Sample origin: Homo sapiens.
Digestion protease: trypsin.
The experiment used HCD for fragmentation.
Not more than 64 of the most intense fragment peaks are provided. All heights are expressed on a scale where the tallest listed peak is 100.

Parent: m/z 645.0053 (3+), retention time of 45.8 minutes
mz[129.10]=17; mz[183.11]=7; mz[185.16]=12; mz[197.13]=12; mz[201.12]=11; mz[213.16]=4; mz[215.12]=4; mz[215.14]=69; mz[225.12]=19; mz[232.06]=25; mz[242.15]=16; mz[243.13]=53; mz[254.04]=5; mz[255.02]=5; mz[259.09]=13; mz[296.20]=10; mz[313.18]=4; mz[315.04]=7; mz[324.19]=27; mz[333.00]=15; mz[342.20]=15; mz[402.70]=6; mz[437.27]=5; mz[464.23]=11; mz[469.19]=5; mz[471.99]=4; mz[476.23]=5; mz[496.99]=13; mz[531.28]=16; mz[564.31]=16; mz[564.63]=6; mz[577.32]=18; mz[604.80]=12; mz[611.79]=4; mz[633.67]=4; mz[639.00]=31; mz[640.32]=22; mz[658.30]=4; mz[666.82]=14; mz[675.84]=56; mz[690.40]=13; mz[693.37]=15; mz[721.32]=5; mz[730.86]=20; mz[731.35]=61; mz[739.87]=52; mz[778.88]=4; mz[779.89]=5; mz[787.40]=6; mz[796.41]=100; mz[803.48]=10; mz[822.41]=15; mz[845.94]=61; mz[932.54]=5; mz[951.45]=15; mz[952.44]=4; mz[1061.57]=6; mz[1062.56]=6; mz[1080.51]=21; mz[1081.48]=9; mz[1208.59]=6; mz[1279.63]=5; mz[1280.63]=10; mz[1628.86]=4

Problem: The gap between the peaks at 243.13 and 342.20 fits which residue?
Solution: Peak-to-peak difference 99.07; matches valine (V), residue mass 99.07.

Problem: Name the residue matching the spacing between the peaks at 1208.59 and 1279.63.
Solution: The step is 71.04; alanine (A) has residue mass 71.04 and matches it.

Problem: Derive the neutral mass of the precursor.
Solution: Neutral mass: 1931.994 Da; formula: (m/z − 1.00728) × 3.

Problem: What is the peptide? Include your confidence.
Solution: ELVLQAAKEEEENFRK
Certainty: 99%

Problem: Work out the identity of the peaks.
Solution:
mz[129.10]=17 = y1-H2O+; mz[183.11]=7 = none; mz[185.16]=12 = LV-CO internal; mz[197.13]=12 = none; mz[201.12]=11 = none; mz[213.16]=4 = LV internal; mz[215.12]=4 = none; mz[215.14]=69 = a2+; mz[225.12]=19 = b2-H2O+; mz[232.06]=25 = none; mz[242.15]=16 = LQ internal; mz[243.13]=53 = b2+; mz[254.04]=5 = none; mz[255.02]=5 = none; mz[259.09]=13 = EE internal; mz[296.20]=10 = none; mz[313.18]=4 = LQA internal; mz[315.04]=7 = none; mz[324.19]=27 = b3-H2O+; mz[333.00]=15 = none; mz[342.20]=15 = b3+; mz[402.70]=6 = y6-H2O++; mz[437.27]=5 = b4-H2O+; mz[464.23]=11 = none; mz[469.19]=5 = none; mz[471.99]=4 = none; mz[476.23]=5 = y7++; mz[496.99]=13 = none; mz[531.28]=16 = y13+++; mz[564.31]=16 = none; mz[564.63]=6 = none; mz[577.32]=18 = none; mz[604.80]=12 = y9++; mz[611.79]=4 = none; mz[633.67]=4 = none; mz[639.00]=31 = precursor-H2O+++; mz[640.32]=22 = y10++; mz[658.30]=4 = none; mz[666.82]=14 = none; mz[675.84]=56 = y11++; mz[690.40]=13 = none; mz[693.37]=15 = y5+; mz[721.32]=5 = none; mz[730.86]=20 = y12-H2O++; mz[731.35]=61 = y12-NH3++; mz[739.87]=52 = y12++; mz[778.88]=4 = none; mz[779.89]=5 = none; mz[787.40]=6 = y13-H2O++; mz[796.41]=100 = y13++; mz[803.48]=10 = none; mz[822.41]=15 = y6+; mz[845.94]=61 = y14++; mz[932.54]=5 = none; mz[951.45]=15 = y7+; mz[952.44]=4 = none; mz[1061.57]=6 = none; mz[1062.56]=6 = none; mz[1080.51]=21 = none; mz[1081.48]=9 = none; mz[1208.59]=6 = y9+; mz[1279.63]=5 = y10+; mz[1280.63]=10 = none; mz[1628.86]=4 = none